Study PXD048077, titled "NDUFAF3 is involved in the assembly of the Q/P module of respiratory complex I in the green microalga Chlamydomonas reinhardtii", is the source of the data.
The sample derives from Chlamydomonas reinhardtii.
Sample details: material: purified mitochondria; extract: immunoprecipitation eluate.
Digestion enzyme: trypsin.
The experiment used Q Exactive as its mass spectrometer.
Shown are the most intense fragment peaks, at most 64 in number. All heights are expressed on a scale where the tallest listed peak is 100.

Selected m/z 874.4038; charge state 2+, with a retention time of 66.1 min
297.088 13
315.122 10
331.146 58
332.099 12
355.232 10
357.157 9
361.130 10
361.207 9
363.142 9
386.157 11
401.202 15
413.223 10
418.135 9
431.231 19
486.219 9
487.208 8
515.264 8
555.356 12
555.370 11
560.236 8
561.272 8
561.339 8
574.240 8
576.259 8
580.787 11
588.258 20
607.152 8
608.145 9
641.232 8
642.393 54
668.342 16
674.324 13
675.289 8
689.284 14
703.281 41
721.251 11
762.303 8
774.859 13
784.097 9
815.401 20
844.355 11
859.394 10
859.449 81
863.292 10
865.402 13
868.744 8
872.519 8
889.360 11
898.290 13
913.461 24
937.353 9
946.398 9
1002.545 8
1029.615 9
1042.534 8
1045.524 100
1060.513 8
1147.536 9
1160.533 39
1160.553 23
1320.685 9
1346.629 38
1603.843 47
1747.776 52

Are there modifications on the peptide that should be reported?
Yes, it has carbamidomethylation on C9.

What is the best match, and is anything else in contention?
{"AQMAWDWGC[+57.0215]SGPILR": "99%"}

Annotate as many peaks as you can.
- b3, 331.146
- y5, 555.356
- y10++, 580.787
- b5, 588.258
- y6, 642.393
- a6, 675.289
- b6, 703.281
- y13++, 774.859
- y8, 859.449
- parent-H2O++, 865.402
- b7, 889.360
- b8, 946.398
- y9, 1045.524
- y10, 1160.553
- y11, 1346.629